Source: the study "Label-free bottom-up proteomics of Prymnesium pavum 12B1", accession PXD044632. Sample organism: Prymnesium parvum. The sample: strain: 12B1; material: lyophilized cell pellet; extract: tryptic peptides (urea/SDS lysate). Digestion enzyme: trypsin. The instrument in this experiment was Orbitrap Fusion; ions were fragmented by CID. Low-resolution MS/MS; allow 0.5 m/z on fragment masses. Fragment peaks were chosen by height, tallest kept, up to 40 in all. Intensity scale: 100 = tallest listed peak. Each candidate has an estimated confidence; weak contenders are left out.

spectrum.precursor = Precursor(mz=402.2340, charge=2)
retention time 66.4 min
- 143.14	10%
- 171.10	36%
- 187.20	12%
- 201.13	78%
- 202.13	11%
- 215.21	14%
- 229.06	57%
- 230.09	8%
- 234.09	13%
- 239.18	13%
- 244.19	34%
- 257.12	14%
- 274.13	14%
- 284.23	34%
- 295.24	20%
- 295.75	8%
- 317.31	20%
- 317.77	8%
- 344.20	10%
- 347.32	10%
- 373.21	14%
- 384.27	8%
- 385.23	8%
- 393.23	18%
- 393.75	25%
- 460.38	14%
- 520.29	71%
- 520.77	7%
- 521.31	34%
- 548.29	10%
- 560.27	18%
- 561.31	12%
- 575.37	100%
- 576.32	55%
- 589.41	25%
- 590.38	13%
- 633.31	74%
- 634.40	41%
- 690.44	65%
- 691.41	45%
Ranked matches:
1. LGLFEPK - 99%
PTMs: none; Formula: C39H62N8O10; Monoisotopic mass: 802.4589 Da; Mass error: -6.8 ppm; Matched intensity: 40%; Source protein: Fibronectin type III-like domain-containing protein (AB1Y20_017613, A0AB34JNX6); Location: 354-360; Observed mass: 802.453 Da; Order not fixed by the main ion series: P6-K7
What each peak is:
143.14 → a2
171.10 → b2
244.19 → y2
284.23 → b3
317.31 → y5 2+
373.21 → y3
393.23 → prec-H2O 2+
520.29 → y4
560.27 → b5
633.31 → y5
634.40 → y5 iso1
690.44 → y6